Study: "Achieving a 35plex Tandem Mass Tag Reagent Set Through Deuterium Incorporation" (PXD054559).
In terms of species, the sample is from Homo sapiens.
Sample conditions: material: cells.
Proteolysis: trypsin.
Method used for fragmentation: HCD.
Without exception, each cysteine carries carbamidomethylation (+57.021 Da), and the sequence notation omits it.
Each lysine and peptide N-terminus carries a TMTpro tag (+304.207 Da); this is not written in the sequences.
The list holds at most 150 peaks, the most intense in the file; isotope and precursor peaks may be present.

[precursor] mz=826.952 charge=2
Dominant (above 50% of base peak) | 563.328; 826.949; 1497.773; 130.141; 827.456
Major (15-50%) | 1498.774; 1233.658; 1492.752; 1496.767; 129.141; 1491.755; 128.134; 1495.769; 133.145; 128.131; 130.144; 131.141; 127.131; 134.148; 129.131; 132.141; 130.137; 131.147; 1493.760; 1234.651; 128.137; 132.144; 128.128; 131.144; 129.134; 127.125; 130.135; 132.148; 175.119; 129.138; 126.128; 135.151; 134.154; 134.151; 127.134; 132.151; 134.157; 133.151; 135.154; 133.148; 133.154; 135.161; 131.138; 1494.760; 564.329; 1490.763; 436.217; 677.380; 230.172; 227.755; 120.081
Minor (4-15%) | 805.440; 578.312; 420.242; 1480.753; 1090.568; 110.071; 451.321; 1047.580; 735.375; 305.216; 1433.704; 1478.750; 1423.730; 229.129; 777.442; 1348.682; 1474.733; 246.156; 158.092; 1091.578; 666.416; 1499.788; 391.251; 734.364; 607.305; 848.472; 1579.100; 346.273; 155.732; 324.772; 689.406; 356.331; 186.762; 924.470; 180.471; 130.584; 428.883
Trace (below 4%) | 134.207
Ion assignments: 120.081 is imm. F, 126.128 is tag reporter, 127.125 is tag reporter, 127.131 is tag reporter, 127.134 is tag reporter, 128.128 is tag reporter, 128.131 is tag reporter, 128.134 is tag reporter, 128.137 is tag reporter, 129.131 is tag reporter, 129.134 is tag reporter, 129.138 is tag reporter, 129.141 is tag reporter, 130.135 is tag reporter, 130.137 is tag reporter, 130.141 is tag reporter, 130.144 is tag reporter, 131.138 is tag reporter, 131.141 is tag reporter, 131.144 is tag reporter, 131.147 is tag reporter, 132.141 is tag reporter, 132.144 is tag reporter, 132.148 is tag reporter, 132.151 is tag reporter, 133.145 is tag reporter, 133.148 is tag reporter, 133.151 is tag reporter, 133.154 is tag reporter, 134.148 is tag reporter, 134.151 is tag reporter, 134.154 is tag reporter, 134.157 is tag reporter, 135.151 is tag reporter, 135.154 is tag reporter, 135.161 is tag reporter, 158.092 is y1-NH3+, 175.119 is y1+, 229.129 is y2-NH3+, 246.156 is y2+, 305.216 is cleaved tag, 420.242 is b1+, 563.328 is y5+, 564.329 is y5+ M+1, 578.312 is b3+, 677.380 is b4+, 735.375 is y7+, 777.442 is a5+, 805.440 is b5+, 826.949 is precursor++, 827.456 is precursor++ M+1, 848.472 is y8+, 1090.568 is b8+, 1091.578 is b8+ M+1, 1233.658 is y12+
Peptide: DGTVQLGDFGIAR (99%)
Mods: only the fixed ones
Calculated mass: 1651.8854 Da
Intensity explained: 71%
Cleavages seen: 8 of 12
Species: Homo sapiens
Precursor neutral mass: 1651.889 Da